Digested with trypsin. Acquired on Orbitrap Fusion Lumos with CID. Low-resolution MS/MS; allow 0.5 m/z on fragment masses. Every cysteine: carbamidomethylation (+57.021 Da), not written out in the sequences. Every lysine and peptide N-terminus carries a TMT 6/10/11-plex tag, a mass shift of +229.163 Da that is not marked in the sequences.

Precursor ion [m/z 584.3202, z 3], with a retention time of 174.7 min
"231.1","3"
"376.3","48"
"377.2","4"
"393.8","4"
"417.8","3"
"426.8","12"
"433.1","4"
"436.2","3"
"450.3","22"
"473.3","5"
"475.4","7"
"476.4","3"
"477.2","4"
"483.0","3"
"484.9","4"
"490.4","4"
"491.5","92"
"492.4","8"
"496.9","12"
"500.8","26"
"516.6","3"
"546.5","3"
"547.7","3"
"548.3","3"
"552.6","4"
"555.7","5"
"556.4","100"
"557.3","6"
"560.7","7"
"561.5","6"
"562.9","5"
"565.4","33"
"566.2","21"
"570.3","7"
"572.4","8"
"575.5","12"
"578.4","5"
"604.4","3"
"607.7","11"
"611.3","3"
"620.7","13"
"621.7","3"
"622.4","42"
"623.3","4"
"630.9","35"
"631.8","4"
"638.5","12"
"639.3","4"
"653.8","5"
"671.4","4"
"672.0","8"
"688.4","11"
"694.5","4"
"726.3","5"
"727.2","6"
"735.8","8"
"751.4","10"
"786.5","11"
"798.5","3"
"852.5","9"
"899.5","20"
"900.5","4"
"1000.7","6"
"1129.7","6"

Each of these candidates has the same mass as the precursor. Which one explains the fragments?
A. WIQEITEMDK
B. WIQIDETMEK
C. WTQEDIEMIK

The answer is WIQEITEMDK, option A.

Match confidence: 99%
Annotation: 376.3 -> y1, 491.5 -> y2, 622.4 -> y3, 751.4 -> y4, 852.5 -> y5, 426.8 -> y5^2+, 547.7 -> y7^2+, 786.5 -> b4, 899.5 -> b5, 450.3 -> b5^2+, 1000.7 -> b6, 500.8 -> b6^2+, 1129.7 -> b7, 565.4 -> b7^2+, 630.9 -> b8^2+, 688.4 -> b9^2+, 473.3 -> y2-H2O, 604.4 -> y3-H2O, 556.4 -> b7-H2O^2+, 377.2 -> y1 isotope, 492.4 -> y2 isotope, 623.3 -> y3 isotope, 900.5 -> b5 isotope